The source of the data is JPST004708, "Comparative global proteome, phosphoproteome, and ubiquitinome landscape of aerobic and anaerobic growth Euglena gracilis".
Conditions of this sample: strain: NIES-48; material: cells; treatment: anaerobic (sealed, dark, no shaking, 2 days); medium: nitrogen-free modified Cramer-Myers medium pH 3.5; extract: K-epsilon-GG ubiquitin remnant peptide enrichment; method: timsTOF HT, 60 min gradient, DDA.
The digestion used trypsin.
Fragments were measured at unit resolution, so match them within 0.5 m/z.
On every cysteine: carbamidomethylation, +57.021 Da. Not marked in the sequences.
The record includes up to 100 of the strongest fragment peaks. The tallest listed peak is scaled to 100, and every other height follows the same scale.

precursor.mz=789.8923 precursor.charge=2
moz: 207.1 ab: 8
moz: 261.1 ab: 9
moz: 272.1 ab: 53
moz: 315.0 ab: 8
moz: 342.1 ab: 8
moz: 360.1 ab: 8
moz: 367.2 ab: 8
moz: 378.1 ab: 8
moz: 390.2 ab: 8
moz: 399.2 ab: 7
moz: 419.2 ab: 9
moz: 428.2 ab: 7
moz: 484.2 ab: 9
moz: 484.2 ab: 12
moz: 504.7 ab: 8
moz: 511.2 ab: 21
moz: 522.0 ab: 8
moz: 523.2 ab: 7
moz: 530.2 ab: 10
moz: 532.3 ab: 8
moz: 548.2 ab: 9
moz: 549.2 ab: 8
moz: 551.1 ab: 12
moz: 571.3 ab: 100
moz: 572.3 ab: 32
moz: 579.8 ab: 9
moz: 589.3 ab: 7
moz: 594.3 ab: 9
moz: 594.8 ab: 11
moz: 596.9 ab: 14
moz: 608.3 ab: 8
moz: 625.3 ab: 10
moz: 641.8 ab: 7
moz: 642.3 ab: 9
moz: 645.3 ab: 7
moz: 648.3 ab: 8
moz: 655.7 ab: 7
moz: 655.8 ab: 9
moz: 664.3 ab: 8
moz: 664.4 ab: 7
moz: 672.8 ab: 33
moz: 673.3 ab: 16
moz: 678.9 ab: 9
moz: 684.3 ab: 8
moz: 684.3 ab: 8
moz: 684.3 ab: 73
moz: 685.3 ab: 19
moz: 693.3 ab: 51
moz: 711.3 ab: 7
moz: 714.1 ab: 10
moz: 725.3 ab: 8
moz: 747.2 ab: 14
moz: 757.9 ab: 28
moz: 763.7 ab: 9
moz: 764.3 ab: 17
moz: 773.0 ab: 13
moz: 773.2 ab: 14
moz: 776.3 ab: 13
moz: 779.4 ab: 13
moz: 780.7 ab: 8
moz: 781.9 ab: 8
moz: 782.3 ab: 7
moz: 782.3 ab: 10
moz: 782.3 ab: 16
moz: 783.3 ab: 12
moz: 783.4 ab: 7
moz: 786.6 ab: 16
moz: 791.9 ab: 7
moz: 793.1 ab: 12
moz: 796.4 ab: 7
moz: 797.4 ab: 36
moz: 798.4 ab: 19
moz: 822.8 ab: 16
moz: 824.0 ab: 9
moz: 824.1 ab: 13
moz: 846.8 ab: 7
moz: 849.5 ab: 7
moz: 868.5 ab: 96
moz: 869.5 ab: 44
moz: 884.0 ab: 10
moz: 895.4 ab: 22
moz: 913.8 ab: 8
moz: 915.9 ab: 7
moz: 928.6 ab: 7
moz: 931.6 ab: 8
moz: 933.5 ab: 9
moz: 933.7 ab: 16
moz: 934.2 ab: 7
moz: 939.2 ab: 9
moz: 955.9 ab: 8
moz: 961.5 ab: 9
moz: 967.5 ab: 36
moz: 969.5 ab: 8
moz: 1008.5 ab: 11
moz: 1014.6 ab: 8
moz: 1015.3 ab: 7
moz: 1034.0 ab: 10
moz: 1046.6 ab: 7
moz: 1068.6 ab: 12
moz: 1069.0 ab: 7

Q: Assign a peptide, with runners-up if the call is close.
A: YAEM[Oxidation]TVALLSPDPR - near certain, 99%

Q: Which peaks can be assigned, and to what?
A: 272.1 (y2), 484.2 (y4), 571.3 (y5), 684.3 (y6), 797.4 (y7), 399.2 (y7++), 868.5 (y8), 967.5 (y9), 1068.6 (y10), 608.3 (y11++), 672.8 (y12++), 511.2 (b4), 711.3 (b6), 782.3 (b7), 895.4 (b8), 1008.5 (b9), 779.4 (y7-H2O), 594.3 (b5-H2O), 693.3 (b6-H2O), 764.3 (b7-H2O), 207.1 (a2), 572.3 (y5 isotope), 685.3 (y6 isotope), 798.4 (y7 isotope), 869.5 (y8 isotope)

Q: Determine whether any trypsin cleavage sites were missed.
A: Missed sites: 0.